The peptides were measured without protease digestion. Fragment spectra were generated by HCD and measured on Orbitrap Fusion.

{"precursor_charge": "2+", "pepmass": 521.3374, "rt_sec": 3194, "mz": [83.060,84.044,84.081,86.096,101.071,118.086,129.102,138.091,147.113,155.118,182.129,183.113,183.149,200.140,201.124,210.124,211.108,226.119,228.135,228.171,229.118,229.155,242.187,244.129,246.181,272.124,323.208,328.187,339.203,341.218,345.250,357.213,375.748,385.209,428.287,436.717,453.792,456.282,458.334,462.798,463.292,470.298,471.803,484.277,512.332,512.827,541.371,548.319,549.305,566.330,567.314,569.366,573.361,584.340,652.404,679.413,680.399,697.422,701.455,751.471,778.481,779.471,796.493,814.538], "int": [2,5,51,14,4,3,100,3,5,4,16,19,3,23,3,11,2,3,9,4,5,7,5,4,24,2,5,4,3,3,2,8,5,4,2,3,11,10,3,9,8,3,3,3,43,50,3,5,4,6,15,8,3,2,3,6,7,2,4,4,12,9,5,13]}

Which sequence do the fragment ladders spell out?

Neutral precursor mass: 1040.660 Da, from m/z 521.3374 at charge 2+.

The y series goes from the C-terminus, and its starting value is water plus a proton (19.018):
y1 118.086: +99.068 = V
y2 246.181: +128.095 = K
y3 345.250: +99.069 = V
y4 458.334: +113.084 = L/I
y5 573.361: +115.027 = D
y6 701.455: +128.094 = K
y7 814.538: +113.083 = L/I
Final y -> MH+: 227.13 = a gap consistent with A + R, or L/I + N, or Q + V

With a proton (1.007) as the starting point, the b ladder from the N-terminus reads:
b2 228.135: +227.128 = a gap consistent with A + R, or L/I + N, or Q + V
b3 341.218: +113.083 = L/I
b5 584.340: +243.122 = a gap consistent with D + K, or R + S
b6 697.422: +113.082 = L/I
b7 796.493: +99.071 = V
From the final b ion to the full peptide (MH+, water subtracted): 227.16 = a gap consistent with K + V

Sequence with mass gaps: {227.128}LKDLVKV. L stands for leucine or isoleucine, which have the same mass.

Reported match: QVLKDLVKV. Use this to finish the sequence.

227.128 = QV (calculated 227.127)
Total: 1040.659 Da calculated, 1040.660 Da from the precursor.

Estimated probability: 0.99
Fragment assignments:
84.081  imm. K-NH3
512.827  precursor-NH3++
512.332  precursor-H2O++
246.181  y2
200.140  a2
567.314  b5-NH3
86.096  imm. L/I
814.538  y7
778.481  b7-H2O
210.124  b2-H2O
453.792  b8-H2O++
456.282  int(VLKD)
779.471  b7-NH3
228.135  b2
462.798  b8++
357.213  int(LKD)
680.399  b6-NH3
229.155  y2-NH3
679.413  b6-H2O
566.330  b5-H2O
84.044  imm. Q-NH3
242.187  int(LK)
796.493  b7
229.118  int(DL)
323.208  b3-H2O
244.129  int(KD)
701.455  y6
228.171  y2-H2O
101.071  a1
328.187  int(DLV)
573.361  y5
201.124  int(DL-CO)
341.218  b3
118.086  y1
470.298  int(LKDL)
458.334  y4
584.340  b5
697.422  b6
345.250  y3
211.108  b2-NH3